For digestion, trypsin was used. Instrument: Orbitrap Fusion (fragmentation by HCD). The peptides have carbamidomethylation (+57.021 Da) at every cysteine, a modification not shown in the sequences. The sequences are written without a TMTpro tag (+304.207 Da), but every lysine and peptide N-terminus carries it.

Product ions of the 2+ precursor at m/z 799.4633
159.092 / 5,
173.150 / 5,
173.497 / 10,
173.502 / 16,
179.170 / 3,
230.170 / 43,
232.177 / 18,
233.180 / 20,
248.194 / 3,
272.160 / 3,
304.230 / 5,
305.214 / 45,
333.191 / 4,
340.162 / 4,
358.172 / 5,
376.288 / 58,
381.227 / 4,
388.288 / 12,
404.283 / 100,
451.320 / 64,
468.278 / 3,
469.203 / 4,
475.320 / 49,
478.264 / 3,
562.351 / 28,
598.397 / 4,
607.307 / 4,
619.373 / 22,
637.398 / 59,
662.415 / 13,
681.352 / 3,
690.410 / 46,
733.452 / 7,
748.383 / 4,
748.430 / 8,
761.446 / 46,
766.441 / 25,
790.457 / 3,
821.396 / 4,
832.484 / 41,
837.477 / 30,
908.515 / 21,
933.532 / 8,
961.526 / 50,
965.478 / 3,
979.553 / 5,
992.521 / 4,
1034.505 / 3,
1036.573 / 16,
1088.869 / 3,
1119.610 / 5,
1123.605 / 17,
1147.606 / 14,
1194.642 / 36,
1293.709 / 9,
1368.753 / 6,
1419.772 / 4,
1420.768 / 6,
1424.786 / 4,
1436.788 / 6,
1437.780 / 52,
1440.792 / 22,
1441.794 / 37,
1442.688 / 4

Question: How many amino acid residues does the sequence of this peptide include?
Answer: It has 10 residues.

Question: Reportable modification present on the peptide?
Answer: No modification to report.

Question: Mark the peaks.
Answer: 451.320: y1 +K; 637.398: y2 +W; 766.441: y3 +E; 837.477: y4 +A; 908.515: y5 +A; 979.553: y6 +A; 1036.573: y7 +G; 1123.605: y8 +S; 1194.642: y9 +A; 404.283: b1 +V; 475.320: b2 +A; 562.351: b3 +S; 619.373: b4 +G; 690.410: b5 +A; 761.446: b6 +A; 832.484: b7 +A; 961.526: b8 +E; 1147.606: b9 +W; 748.430: y3-H2O; 376.288: a1; 662.415: a5; 733.452: a6; 933.532: a8; 1119.610: a9; 790.457: precursor-H2O²⁺; 159.092: imm W; 305.214: intact tag

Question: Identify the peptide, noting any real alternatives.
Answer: VASGAAAEWK - 0.99